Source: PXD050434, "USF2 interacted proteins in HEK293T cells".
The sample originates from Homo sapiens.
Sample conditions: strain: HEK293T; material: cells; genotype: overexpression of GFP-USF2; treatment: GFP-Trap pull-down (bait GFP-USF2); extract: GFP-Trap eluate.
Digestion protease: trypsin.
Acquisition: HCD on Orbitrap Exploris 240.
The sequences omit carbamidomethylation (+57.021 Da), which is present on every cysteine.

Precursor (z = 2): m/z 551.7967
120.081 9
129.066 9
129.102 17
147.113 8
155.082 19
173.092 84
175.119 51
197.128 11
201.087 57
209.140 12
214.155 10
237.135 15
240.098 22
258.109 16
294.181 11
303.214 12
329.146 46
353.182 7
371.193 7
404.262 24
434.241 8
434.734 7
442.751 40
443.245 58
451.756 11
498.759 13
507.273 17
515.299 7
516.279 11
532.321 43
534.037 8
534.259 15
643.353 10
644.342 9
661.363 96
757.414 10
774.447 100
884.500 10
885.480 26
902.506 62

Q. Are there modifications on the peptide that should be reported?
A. No, none to report.

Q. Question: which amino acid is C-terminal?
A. R (arginine).

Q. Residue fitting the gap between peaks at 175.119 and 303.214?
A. The step is 128.095; lysine (K) has residue mass 128.095 and matches it.

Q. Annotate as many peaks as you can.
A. y1 +R (175.119); y2 +K (303.214); y3 +T (404.262); y4 +Q (532.321); y5 +E (661.363); y6 +L (774.447); y7 +Q (902.506); y7^2 (451.756); y8^2 +E (516.279); b2 +AE (201.087); b3 +Q (329.146); y4-17 (515.299); y5-18 (643.353); y5-17 (644.342); y6-17 (757.414); y7-18 (884.500); y7-17 (885.480); y7-18^2 (442.751); y7-17^2 (443.245); y8-18^2 (507.273); a2 (173.092); EQ-18 internal (240.098); EQ internal (258.109); EQL-18 internal (353.182); EQL internal (371.193)

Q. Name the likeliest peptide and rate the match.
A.
  AEQLEQTKR	0.99

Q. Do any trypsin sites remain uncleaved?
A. Yes; the enzyme missed 1, after K8.

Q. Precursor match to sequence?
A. The m/z should be 551.7962 in theory, so the error is +0.9 ppm.